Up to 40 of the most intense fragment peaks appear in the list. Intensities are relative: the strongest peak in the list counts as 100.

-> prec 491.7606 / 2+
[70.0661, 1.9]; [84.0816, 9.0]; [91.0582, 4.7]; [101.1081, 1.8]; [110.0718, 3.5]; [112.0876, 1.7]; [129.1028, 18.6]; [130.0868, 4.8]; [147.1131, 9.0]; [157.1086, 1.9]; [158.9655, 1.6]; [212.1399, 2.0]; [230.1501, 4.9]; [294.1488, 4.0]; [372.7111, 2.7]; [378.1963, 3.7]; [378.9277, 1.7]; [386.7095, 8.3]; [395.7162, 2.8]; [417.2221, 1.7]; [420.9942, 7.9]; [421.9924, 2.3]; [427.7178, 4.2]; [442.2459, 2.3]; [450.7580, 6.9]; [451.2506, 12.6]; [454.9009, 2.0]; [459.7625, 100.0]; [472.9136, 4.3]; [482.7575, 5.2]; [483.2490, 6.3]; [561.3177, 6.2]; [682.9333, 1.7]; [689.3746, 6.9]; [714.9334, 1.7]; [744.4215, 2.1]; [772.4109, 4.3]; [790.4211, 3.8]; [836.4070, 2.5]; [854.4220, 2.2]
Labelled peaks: [(147.1131, "y1 +K"), (294.1488, "y2 +M(ox)"), (561.3177, "b4"), (689.3746, "b5 +Q"), (836.4070, "b6 +M(ox)"), (129.1028, "y1-18"), (130.0868, "y1-17"), (230.1501, "y2-64"), (772.4109, "b6-64"), (459.7625, "p-64(2+)"), (482.7575, "p-18(2+)"), (483.2490, "p-17(2+)"), (84.0816, "imm K-17"), (101.1081, "imm K"), (112.0876, "imm R-17")]
Possible peptides:
- RKFEQM(ox)K (prob. 0.98)
Mods: oxidation on M6
Elemental formula: C42H71N13O12S
Theoretical neutral mass: 981.5066 Da
Mass error: +0.1 ppm
Share of listed intensity explained: 67%
Bonds covered: 3 of 6
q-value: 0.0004
Source protein: Polyadenylate-binding protein 1 (PABPC1, P11940)
Protein positions: 278-284
Organism: Homo sapiens
Measured neutral mass: 981.507 Da

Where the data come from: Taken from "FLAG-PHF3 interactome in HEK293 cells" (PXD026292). Organism: Homo sapiens. Conditions of this sample: strain: HEK293T; material: cells (anti-FLAG immunoprecipitate); time: 48 h after transfection. The digestion used trypsin. The mass spectrometer used was Q Exactive, with HCD as the fragmentation method.